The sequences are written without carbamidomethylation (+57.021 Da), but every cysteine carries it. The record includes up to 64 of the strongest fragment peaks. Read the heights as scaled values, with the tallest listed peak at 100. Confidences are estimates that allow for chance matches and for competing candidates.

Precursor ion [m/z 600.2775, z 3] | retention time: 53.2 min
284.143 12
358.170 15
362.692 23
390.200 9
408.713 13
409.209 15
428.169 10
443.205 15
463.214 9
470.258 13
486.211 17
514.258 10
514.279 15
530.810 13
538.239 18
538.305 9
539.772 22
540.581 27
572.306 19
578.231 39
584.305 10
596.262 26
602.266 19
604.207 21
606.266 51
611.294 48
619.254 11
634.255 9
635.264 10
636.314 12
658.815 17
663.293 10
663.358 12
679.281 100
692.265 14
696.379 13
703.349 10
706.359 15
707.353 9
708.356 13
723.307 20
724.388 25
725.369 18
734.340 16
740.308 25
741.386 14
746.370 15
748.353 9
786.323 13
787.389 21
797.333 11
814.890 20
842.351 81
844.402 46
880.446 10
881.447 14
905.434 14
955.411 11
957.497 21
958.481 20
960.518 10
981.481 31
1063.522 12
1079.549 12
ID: FEGHYPILYTGECGR, fairly confident
Modified residues: only the fixed ones | Monoisotopic mass: 1797.8145 Da | Backbone bonds with an ion: 5 of 14 | Taxon: Flavobacterium johnsoniae
Assigned peaks: 578.231 y5; 606.266 a5; 611.294 b10++; 634.255 b5; 679.281 y6; 842.351 y7; 844.402 b7; 955.411 y8; 957.497 b8

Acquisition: Source organism: Flavobacterium johnsoniae. Sample details: medium: CYE medium. Proteins were proteolysed with trypsin. Spectra from timsTOF Pro.